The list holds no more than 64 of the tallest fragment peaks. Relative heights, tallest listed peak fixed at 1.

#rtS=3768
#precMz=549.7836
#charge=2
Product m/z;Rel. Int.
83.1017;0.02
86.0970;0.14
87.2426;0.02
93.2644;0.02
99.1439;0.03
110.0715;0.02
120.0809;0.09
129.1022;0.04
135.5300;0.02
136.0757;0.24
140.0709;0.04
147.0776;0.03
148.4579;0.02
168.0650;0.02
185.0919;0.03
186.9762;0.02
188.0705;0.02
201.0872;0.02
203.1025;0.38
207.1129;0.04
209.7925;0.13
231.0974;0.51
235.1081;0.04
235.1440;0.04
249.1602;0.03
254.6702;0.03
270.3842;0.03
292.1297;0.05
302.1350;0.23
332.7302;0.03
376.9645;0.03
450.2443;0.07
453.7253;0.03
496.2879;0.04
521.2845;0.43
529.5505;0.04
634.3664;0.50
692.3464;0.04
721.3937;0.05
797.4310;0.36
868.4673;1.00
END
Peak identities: 450.2443 is y3 | 521.2845 is y4 | 634.3664 is y5 | 797.4310 is y6 | 868.4673 is y7 | 231.0974 is b2 | 302.1350 is b3 | 203.1025 is a2 | 201.0872 is int. EA | 207.1129 is int. AY-CO | 235.1081 is int. AY | 86.0970 is imm L/I | 120.0809 is imm F | 136.0757 is imm Y
ID: TEAYIAQRF [very strong, 99%]
Mods: none
Formula: C50H75N13O15
Cleavages seen: 5 of 8
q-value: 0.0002
From protein: Phospholipid-transporting ATPase IG (ATP11C, Q8NB49)
Residues: 35-43
Stretches of unproven order: T1-E2, Q7-F9

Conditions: Sample source (organism): Homo sapiens. Sample details: material: lung tumor tissue; clinical group: non-small cell lung carcinoma; extract: MHC class I immunoprecipitation (W6/32), eluted peptides. The peptides were analyzed without enzymatic digestion. Measurements were performed with orbitrap as the instrument.